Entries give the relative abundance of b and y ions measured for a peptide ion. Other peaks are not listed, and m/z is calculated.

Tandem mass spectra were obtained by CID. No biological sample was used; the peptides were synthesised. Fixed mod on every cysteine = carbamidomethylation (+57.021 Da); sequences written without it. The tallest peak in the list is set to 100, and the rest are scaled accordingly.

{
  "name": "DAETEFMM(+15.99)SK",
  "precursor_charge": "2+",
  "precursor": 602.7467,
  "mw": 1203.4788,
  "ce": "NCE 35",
  "x": [889.379, 659.289, 788.332, 512.221, 381.180, 546.204, 509.715, 316.114, 693.273, 824.313, 417.162, 1018.422, 971.349, 234.145, 187.071, 1058.380, 545.233, 445.193, 394.669, 330.148, 1089.459],
  "h": [100, 90, 51, 45, 39, 39, 38, 26, 26, 24, 22, 21, 20, 12, 11, 8, 3, 2, 1, 1, 1],
  "ion": ["y7+", "y5+", "y6+", "y4+", "y3+", "b5+", "y8++", "b3+", "b6+", "b7+", "b4+", "y8+", "b8+", "y2+", "b2+", "b9+", "y9++", "y7++", "y6++", "y5++", "y9+"]
}

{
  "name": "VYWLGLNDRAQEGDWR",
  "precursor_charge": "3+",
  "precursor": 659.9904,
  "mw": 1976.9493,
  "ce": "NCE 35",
  "x": [858.416, 708.834, 765.376, 449.218, 562.302, 623.782, 809.386, 680.324, 361.198, 263.139, 939.948, 723.362, 619.324, 732.408, 533.247, 566.760, 594.812, 509.247, 790.348, 559.293, 846.451, 902.426, 861.385, 961.478, 431.196, 751.873, 395.678, 476.225, 1117.579, 1188.616, 1132.513, 331.648, 1017.486, 1316.675, 662.289, 267.127],
  "h": [100, 95, 35, 15, 14, 12, 11, 11, 11, 6, 5, 4, 4, 3, 3, 2, 2, 2, 1, 1, 1, 1, 1, 1, 1, 1, 1, 1, 1, 1, 1, 1, 1, 1, 1, 1],
  "ion": ["y14++", "y12++", "y13++", "b3+", "b4+", "y10++", "b14++", "y11++", "y2+", "b2+", "y15++", "b12++", "b5+", "b6+", "y4+", "y9++", "b10++", "y8++", "y6+", "b9++", "b7+", "b15++", "y7+", "b8+", "y7++", "b13++", "y6++", "y3+", "b9+", "b10+", "y9+", "y5++", "y8+", "b11+", "y5+", "y4++"]
}

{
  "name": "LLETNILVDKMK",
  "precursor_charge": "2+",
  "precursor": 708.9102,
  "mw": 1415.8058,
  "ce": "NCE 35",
  "x": [960.555, 595.826, 733.428, 1061.602, 1190.645, 652.368, 620.344, 406.248, 846.512, 521.275, 896.545, 457.266, 1270.708, 684.393, 531.305, 480.781, 1011.572, 797.477, 227.175, 635.857, 571.309, 356.218, 570.337, 367.217, 1139.667, 278.153, 1303.729],
  "h": [100, 53, 44, 37, 32, 31, 26, 25, 20, 18, 17, 17, 16, 15, 12, 11, 11, 10, 10, 9, 9, 8, 7, 4, 4, 4, 1],
  "ion": ["y8+", "y10++", "y6+", "y9+", "y10+", "y11++", "y5+", "y3+", "y7+", "y4+", "b8+", "b4+", "b11+", "b6+", "y9++", "y8++", "b9+", "b7+", "b2+", "b11++", "b5+", "b3+", "b10++", "y6++", "b10+", "y2+", "y11+"]
}

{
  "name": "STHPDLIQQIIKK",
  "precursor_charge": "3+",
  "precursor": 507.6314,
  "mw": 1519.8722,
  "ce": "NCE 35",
  "x": [598.374, 666.904, 501.376, 492.334, 651.310, 629.434, 757.493, 764.394, 326.146, 326.158, 388.292, 446.730, 567.301, 435.792, 382.701, 538.226, 189.087, 687.891, 379.250, 549.848, 275.208, 717.427, 623.843, 423.199, 1246.679, 315.221, 892.452, 1020.511, 1098.688, 147.113, 1133.595, 870.577, 212.103, 983.661, 269.616, 1195.741, 510.759, 163.577, 138.108],
  "h": [100, 59, 18, 14, 13, 12, 10, 9, 9, 9, 5, 5, 4, 4, 4, 4, 3, 3, 3, 3, 2, 2, 2, 2, 2, 2, 2, 1, 1, 1, 1, 1, 1, 1, 1, 1, 1, 1, 1],
  "ion": ["y10++", "y11++", "y4+", "y8++", "b6+", "y5+", "y6+", "b7+", "b3+", "b6++", "y3+", "b8++", "b10++", "y7++", "b7++", "b5+", "b2+", "b12++", "y6++", "y9++", "y2+", "y12++", "b11++", "b4+", "b11+", "y5++", "b8+", "b9+", "y9+", "y1+", "b10+", "y7+", "b4++", "y8+", "b5++", "y10+", "b9++", "b3++", "y2++"]
}

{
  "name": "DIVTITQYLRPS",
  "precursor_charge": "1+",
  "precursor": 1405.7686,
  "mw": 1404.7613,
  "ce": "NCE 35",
  "x": [1290.742, 1203.673, 934.488, 1300.726, 977.541, 864.457, 1078.589, 1177.658, 763.410, 635.351, 1047.572, 542.318, 771.425, 472.288, 643.366, 429.234],
  "h": [100, 47, 7, 6, 4, 3, 3, 2, 2, 2, 1, 1, 1, 1, 1, 1],
  "ion": ["y11+", "b10+", "b8+", "b11+", "y8+", "y7+", "y9+", "y10+", "y6+", "y5+", "b9+", "b5+", "b7+", "y4+", "b6+", "b4+"]
}

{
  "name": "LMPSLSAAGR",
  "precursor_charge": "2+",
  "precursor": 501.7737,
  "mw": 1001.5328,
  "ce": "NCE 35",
  "x": [379.711, 758.416, 245.132, 461.247, 445.232, 542.301, 374.215, 574.331, 629.333, 303.178, 700.370, 661.363, 175.119, 771.407, 232.140, 429.217, 889.456, 828.428, 342.185, 331.185, 287.669, 231.127],
  "h": [100, 42, 10, 3, 2, 2, 1, 1, 1, 1, 1, 1, 1, 1, 1, 1, 1, 1, 1, 1, 1, 1],
  "ion": ["y8++", "y8+", "b2+", "y5+", "y9++", "b5+", "y4+", "y6+", "b6+", "y3+", "b7+", "y7+", "y1+", "b8+", "y2+", "b4+", "y9+", "b9+", "b3+", "y7++", "y6++", "y5++"]
}